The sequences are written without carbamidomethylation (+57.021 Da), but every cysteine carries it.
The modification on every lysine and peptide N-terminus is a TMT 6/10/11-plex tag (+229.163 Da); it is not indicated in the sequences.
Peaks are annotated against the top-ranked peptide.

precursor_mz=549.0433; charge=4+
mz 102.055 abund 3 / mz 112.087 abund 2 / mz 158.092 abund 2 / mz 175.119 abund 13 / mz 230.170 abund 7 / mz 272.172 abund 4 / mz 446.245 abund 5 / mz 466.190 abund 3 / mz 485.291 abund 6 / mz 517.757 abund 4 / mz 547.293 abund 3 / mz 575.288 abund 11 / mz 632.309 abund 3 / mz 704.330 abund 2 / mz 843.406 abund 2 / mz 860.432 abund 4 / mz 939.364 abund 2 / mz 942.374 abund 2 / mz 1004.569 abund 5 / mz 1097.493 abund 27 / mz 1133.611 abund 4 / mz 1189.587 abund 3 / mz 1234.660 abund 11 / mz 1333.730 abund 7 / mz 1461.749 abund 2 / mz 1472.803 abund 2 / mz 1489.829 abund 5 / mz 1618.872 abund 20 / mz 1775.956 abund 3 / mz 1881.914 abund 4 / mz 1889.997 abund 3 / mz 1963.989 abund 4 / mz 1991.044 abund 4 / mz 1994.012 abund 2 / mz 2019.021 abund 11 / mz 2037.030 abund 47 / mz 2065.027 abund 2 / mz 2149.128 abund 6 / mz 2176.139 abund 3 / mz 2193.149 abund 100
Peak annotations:
  175.119 y1 +R
  1004.569 y6
  1133.611 y7 +E
  1234.660 y8 +T
  1333.730 y9 +V
  1489.829 y10 +R
  1618.872 y11 +E
  446.245 b2 +SE
  575.288 b3 +E
  704.330 b4 +E
  860.432 b5 +R
  1189.587 b8 +VTE
  1775.956 b11 +TQK
  1889.997 b12 +N
  158.092 y1-NH3
  1472.803 y10-NH3
  843.406 b5-NH3
  547.293 a3
  2193.149 precursor
  102.055 imm. E
  112.087 imm. R-NH3
  230.170 cleaved tag
Putative peptide: SEEERVTETQKNER
Confidence: near certain
Modifications: only the fixed ones
Molecular formula: C84[13C]8H155N25[15N]2O34
Theoretical neutral mass: 2192.1439 Da
Error: +0.1 ppm
Bonds covered: 10 of 13
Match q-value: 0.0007
Protein: Radixin (RDX, P35241)
Position in protein: 510-523
Organism: Homo sapiens
Precursor neutral mass: 2192.144 Da

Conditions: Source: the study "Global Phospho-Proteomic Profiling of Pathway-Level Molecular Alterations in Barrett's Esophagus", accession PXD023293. This sample is of Homo sapiens origin. Recorded for this sample: material: esophageal biopsy; multiplexed: Barrett's esophagus, paired adjacent normal and non-Barrett's control biopsies. Cleaved with trypsin. The instrument was Q Exactive HF-X. Fragment peaks have been charge-reduced to 1+ wherever their charge could be determined.